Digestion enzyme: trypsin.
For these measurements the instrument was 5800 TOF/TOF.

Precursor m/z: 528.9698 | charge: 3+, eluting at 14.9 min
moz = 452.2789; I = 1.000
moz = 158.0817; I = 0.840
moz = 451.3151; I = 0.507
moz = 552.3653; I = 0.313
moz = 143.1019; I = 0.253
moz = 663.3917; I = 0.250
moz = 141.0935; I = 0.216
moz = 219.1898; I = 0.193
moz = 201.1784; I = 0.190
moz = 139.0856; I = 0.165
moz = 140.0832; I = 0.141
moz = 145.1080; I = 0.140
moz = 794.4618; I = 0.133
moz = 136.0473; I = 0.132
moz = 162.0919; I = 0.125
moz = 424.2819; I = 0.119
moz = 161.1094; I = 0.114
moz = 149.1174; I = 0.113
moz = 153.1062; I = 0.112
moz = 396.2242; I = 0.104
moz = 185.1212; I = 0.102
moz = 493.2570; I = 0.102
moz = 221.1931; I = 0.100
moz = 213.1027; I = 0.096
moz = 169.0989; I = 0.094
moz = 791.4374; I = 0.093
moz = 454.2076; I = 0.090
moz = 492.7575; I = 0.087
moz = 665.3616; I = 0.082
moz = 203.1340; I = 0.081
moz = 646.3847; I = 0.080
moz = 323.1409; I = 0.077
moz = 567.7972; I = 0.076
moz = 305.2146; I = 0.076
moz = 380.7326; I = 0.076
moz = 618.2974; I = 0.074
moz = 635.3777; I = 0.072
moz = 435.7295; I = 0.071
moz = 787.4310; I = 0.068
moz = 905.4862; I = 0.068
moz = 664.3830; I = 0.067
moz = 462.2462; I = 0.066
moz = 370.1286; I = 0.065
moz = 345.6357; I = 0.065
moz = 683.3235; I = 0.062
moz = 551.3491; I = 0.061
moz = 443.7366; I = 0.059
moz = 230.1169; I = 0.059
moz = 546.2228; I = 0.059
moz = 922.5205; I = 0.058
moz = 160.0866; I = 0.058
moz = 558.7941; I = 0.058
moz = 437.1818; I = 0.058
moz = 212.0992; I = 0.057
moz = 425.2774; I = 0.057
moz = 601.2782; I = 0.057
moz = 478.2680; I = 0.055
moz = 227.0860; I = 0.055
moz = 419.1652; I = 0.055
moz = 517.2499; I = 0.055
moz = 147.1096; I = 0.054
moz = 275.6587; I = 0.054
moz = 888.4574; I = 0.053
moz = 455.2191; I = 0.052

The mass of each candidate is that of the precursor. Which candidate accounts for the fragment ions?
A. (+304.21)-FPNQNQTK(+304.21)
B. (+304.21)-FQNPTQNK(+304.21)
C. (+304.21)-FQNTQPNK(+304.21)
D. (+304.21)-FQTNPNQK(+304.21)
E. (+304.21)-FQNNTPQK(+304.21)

A fits best. Matching the b and y ions to the spectrum gives 8 for A, 4 for B, 2 for C, 2 for D and 2 for E.

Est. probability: 99%
Interpreted peaks:
305.2146,tag ion
424.2819,a1
451.3151,y1
452.2789,b1
454.2076,int PNQN
455.2191,int PNQN iso1
552.3653,y2
558.7941,y7-NH3^2
635.3777,a3
663.3917,b3
791.4374,b4
794.4618,y4
888.4574,b5-NH3
905.4862,b5
922.5205,y5